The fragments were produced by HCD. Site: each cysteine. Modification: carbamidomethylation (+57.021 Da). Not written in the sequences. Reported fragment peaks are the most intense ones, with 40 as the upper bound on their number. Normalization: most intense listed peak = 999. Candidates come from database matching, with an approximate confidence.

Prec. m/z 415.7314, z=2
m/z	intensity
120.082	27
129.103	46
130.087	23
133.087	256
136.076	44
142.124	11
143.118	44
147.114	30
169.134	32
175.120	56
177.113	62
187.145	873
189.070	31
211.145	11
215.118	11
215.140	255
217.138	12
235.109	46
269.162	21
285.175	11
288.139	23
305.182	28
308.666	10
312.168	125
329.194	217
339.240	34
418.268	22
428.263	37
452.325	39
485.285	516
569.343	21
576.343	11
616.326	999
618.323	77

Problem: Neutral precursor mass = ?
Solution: 829.448 Da, where the mass equals 2 times (m/z − 1.00728).

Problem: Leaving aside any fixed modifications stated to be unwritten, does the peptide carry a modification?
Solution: Negative.

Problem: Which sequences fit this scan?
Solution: TLMGVPGR [99%]

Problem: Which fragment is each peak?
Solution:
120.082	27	none
129.103	46	none
130.087	23	none
133.087	256	none
136.076	44	none
142.124	11	none
143.118	44	none
147.114	30	none
169.134	32	none
175.120	56	y1
177.113	62	none
187.145	873	a2
189.070	31	internal-MG
211.145	11	none
215.118	11	y2-NH3
215.140	255	b2
217.138	12	none
235.109	46	none
269.162	21	none
285.175	11	none
288.139	23	internal-MGV
305.182	28	none
308.666	10	y6++
312.168	125	y3-NH3
329.194	217	y3
339.240	34	none
418.268	22	none
428.263	37	y4
452.325	39	none
485.285	516	y5
569.343	21	none
576.343	11	none
616.326	999	y6
618.323	77	none

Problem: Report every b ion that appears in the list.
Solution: b2.

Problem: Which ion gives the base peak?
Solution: m/z 616.326 = y6; the last 6 residues (MGVPGR), charge 1+.

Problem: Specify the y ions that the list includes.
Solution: y1, y3, y4, y5 and y6.

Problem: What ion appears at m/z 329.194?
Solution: The signal at m/z 329.194 is annotated y3: the last 3 residues (PGR), charge 1+.